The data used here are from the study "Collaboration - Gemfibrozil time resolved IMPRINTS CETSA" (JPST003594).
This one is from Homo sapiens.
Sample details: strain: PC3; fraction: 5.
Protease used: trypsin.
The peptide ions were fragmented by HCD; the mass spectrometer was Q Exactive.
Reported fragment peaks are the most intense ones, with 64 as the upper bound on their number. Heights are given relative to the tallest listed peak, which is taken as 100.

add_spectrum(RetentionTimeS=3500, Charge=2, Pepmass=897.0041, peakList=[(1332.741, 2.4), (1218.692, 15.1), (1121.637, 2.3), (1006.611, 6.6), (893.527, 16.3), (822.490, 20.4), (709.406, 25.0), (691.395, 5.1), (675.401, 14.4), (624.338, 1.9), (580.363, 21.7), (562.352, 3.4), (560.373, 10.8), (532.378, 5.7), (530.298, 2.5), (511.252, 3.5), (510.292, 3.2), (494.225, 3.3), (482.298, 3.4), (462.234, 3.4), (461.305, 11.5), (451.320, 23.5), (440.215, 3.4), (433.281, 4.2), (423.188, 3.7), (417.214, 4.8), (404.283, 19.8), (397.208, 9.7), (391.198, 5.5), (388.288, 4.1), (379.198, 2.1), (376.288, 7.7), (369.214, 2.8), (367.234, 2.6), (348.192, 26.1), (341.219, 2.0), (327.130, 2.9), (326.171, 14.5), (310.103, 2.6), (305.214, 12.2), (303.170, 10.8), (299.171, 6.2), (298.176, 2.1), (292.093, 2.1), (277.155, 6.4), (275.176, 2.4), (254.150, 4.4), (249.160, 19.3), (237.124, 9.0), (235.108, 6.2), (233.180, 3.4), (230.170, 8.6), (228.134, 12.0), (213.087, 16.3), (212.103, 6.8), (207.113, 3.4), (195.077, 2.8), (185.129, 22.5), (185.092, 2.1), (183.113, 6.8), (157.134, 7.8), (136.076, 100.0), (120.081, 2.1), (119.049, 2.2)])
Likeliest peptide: LAYINPDLALEEK[TMTpro]
How sure: 99%
Competing matches: n/a
Modifications: a TMTpro tag on K13
Theoretical neutral mass: 1791.9943 Da
Share of listed intensity explained: 71%
From protein: Stress-induced-phosphoprotein 1 (STIP1, P31948)
Protein positions: 352-364
Taxon: Homo sapiens
Measured neutral mass: 1791.994 Da
Stretches of unproven order: L1-A2
Annotation:
imm Y: 136.08
b3: 348.19
y3: 709.41
y1: 451.32
b2: 185.13
y2: 580.36
y4: 822.49
YI-CO internal: 249.16
PD internal: 213.09
y5: 893.53
y8: 1218.69
PDL internal: 326.17
whole tag: 305.21
IN internal: 228.13
PDLA internal: 397.21
a2: 157.13
NP internal: 212.10
y6: 1006.61
YI internal: 277.16
AY internal: 235.11
YIN internal: 391.20
y3-H2O: 691.40
AY-CO internal: 207.11
INPD internal: 440.22
AYIN internal: 462.23
y2-H2O: 562.35
PDLAL internal: 510.29
NPD internal: 327.13
y9: 1332.74
y7: 1121.64
PD-CO internal: 185.09